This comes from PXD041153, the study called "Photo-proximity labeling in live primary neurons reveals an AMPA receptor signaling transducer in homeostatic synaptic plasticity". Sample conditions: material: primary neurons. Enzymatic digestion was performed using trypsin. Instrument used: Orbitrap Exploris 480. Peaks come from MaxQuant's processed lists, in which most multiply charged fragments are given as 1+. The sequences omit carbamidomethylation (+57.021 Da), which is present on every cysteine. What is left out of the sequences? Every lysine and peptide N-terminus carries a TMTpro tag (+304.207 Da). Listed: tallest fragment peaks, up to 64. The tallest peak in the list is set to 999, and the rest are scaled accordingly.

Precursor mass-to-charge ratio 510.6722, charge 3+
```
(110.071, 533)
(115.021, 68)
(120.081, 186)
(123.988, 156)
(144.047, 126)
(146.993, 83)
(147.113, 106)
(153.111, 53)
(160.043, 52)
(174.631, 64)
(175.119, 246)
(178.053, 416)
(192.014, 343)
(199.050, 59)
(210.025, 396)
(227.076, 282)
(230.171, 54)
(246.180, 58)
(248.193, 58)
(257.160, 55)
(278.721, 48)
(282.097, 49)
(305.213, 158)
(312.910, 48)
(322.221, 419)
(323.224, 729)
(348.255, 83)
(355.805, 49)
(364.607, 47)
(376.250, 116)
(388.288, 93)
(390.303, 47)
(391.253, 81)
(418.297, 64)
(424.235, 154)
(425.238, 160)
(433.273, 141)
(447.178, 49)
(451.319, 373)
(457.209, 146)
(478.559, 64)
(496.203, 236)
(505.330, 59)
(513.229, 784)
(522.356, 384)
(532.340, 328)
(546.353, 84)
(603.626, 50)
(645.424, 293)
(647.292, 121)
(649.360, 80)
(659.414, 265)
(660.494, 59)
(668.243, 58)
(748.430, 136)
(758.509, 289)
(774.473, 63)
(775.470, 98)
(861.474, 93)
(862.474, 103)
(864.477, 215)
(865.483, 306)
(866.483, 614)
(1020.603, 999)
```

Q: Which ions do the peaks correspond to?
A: 110.071 [immonium H], 305.213 [tag ion], 433.273 [b1], 451.319 [y1], 505.330 [y2-NH3], 522.356 [y2], 532.340 [b2], 645.424 [b3], 659.414 [y3], 758.509 [b4]

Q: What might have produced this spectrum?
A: QVILLHAK
Conf.: 99%